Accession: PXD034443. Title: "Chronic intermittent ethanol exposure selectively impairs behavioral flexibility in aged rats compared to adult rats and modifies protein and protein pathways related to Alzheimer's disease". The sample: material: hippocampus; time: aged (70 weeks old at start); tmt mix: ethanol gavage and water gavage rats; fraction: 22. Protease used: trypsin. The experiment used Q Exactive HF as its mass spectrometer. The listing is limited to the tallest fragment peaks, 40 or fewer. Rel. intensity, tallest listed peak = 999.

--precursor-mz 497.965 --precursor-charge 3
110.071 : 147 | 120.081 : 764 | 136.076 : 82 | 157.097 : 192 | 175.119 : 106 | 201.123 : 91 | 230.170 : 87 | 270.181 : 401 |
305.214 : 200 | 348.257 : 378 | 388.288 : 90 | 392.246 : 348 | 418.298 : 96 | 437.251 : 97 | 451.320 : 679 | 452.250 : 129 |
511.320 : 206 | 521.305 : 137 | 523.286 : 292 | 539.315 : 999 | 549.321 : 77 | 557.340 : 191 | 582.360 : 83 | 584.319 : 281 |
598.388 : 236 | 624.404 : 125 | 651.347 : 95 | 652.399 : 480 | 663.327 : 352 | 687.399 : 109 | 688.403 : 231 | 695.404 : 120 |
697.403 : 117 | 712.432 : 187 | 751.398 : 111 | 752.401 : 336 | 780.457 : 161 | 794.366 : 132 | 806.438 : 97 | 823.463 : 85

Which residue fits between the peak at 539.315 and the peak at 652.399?
Difference 113.084, in line with leucine or isoleucine (L/I) (residue mass 113.084).

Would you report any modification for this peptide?
Yes. To be listed: a TMTpro tag on the N-terminus and a TMTpro tag on K7.

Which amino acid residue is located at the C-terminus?
That is lysine (K).

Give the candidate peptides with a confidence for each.
- (tmtpro)-SFLQNFK(tmtpro): 99%

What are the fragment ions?
451.320 y1; 598.388 y2; 712.432 y3; 392.246 b1; 539.315 b2; 652.399 b3; 780.457 b4; 695.404 y3-NH3; 823.463 y4-NH3; 521.305 b2-H2O; 511.320 a2; 624.404 a3; 120.081 imm. F; 305.214 cleaved tag

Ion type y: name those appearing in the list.
y1, y2 and y3.

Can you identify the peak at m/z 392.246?
The m/z 392.246 peak is b1, meaning the first residue (S), charge 1+.

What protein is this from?
Fatty-acid amide hydrolase 1 (Faah, P97612), residues 387 to 393.